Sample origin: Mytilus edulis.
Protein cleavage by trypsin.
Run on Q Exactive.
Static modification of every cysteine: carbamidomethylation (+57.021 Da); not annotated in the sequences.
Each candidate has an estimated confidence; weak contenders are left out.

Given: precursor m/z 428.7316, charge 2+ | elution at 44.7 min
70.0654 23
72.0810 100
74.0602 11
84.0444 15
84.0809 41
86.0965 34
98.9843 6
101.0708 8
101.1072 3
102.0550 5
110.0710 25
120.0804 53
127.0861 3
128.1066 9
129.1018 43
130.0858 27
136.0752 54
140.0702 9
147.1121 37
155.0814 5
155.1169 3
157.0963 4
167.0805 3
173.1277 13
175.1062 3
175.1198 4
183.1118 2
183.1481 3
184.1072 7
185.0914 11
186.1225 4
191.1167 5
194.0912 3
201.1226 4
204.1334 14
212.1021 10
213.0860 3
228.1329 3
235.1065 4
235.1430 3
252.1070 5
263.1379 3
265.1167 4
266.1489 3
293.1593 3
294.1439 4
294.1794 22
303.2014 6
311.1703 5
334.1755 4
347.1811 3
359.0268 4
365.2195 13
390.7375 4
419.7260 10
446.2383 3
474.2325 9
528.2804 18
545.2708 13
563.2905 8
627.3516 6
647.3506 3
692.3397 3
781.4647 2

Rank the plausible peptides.
QTVYAFK [99%]

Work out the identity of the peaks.
72.0810: imm V, 74.0602: imm T, 84.0444: imm Q-17, 84.0809: imm K-17, 101.0708: a(1), 101.1072: imm K, 120.0804: imm F, 129.1018: y(1)-18, 130.0858: y(1)-17, 136.0752: imm Y, 147.1121: y(1), 173.1277: internal TV-28, 183.1118: internal TV-18, 201.1226: internal TV, 212.1021: b(2)-18, 213.0860: b(2)-17, 235.1065: internal YA, 235.1430: internal VY-28, 263.1379: internal VY, 294.1794: y(2), 311.1703: b(3)-18, 334.1755: internal VYA, 365.2195: y(3), 419.7260: parent-18^2, 474.2325: b(4)-18, 528.2804: y(4), 545.2708: b(5)-18, 563.2905: b(5), 627.3516: y(5), 692.3397: b(6)-18

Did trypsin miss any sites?
None.

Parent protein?
CAP1_2 (MEDL_35363, A0A8S3SJS5), residues 1042 to 1048.

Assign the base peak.
The identity of the m/z 72.0810 peak is imm V: the immonium ion of valine.